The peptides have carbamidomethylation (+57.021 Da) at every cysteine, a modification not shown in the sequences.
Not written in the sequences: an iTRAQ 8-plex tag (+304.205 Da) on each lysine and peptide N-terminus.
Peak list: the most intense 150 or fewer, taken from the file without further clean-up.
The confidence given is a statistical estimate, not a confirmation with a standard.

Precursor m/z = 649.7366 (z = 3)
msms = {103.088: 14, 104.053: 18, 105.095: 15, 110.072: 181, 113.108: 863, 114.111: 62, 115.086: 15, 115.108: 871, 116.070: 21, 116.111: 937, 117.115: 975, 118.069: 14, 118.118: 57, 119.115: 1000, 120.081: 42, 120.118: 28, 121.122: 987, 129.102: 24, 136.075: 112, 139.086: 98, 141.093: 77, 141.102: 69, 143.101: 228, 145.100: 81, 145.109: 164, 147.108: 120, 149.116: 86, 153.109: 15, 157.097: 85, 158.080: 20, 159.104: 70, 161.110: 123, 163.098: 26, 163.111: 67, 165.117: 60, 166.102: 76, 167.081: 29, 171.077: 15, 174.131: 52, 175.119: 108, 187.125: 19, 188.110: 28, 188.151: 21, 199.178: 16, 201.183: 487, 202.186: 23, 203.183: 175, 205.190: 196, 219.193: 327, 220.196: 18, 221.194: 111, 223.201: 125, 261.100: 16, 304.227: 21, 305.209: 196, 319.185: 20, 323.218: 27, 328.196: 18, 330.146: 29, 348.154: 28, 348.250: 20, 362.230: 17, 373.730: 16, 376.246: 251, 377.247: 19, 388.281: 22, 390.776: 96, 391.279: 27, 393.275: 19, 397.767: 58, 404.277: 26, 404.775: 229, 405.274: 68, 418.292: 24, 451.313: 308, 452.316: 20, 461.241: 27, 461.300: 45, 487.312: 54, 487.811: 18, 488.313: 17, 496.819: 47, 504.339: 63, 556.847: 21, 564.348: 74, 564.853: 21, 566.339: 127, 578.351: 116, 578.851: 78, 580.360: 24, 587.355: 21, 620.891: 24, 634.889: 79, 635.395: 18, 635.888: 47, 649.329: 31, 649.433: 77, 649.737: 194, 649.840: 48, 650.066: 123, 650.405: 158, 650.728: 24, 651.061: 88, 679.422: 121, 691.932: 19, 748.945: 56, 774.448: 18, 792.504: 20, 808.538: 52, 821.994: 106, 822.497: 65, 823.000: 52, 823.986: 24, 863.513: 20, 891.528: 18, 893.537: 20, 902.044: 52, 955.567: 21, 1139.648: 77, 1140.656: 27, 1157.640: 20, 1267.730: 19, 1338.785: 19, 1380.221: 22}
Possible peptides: {"AKPSYLIDK": "almost certain"}
Modified residues: only the fixed ones | Molecular formula: C69[13C]21H151N20[15N]3O23 | Theoretical neutral mass: 1946.1969 Da | Bonds covered: 7 of 8 | Neutral mass: 1946.188 Da
Annotation:
451.31  y1+
566.34  y2+
679.42  y3+
792.50  y4+
955.57  y5+
1139.65  y7+
376.25  b1+
808.54  b2+
404.78  b2++
496.82  b4++
578.35  b5++
634.89  b6++
748.95  b8++
348.25  a1+
649.74  prec+++
348.15  int(PSY)
136.08  imm(Y)
305.21  intact tag
113.11  reporter ion
114.11  reporter ion
115.11  reporter ion
116.11  reporter ion
117.12  reporter ion
118.12  reporter ion
119.12  reporter ion
120.12  reporter ion
121.12  reporter ion
377.25  b1+ isotope
405.27  b2++ isotope
452.32  y1+ isotope
578.85  b5++ isotope
635.40  b6++ isotope
650.07  prec+++ isotope
650.41  prec+++ 2nd isotope
1140.66  y7+ isotope

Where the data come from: Proteins were digested with trypsin. Recorded on Q Exactive.